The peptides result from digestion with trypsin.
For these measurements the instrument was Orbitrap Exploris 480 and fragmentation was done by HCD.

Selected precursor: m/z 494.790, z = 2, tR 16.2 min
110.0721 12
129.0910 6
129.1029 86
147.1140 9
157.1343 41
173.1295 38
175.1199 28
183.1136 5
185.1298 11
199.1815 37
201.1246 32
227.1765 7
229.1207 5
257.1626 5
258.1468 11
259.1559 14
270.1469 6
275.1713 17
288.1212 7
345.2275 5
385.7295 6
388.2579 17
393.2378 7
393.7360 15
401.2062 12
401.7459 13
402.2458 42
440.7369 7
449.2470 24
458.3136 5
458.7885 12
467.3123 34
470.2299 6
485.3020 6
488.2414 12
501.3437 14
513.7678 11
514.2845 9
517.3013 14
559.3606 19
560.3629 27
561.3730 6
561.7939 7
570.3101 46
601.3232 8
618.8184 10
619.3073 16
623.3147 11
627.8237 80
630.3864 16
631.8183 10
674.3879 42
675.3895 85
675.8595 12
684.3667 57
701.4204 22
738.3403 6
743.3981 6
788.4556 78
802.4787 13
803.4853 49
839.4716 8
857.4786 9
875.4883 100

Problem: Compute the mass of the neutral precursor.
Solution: Computed: 987.565 Da. Method: (m/z − 1.00728) × 2.

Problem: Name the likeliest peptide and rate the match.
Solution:
1) ISSAELLQK (0.99)

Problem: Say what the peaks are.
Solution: y1-H2O = 129.1029, y1 = 147.1140, a2 = 173.1295, b2-H2O = 183.1136, b2 = 201.1246, y2-H2O = 257.1626, y2-NH3 = 258.1468, b3-H2O = 270.1469, y2 = 275.1713, int. SAE = 288.1212, y7-H2O 2+ = 385.7295, y3 = 388.2579, int. SAEL = 401.2062, b5-H2O = 470.2299, b5 = 488.2414, y4 = 501.3437, b6 = 601.3232, y5 = 630.3864, y6 = 701.4204, y7 = 788.4556, y8-H2O = 857.4786, y8 = 875.4883
Probably co-isolated: ALKDTLLGR (2+), giving y1 = 175.1199, b2 = 185.1298, y3 = 345.2275, y4 = 458.3136, y5 = 559.3606, y6 = 674.3879, y7 = 802.4787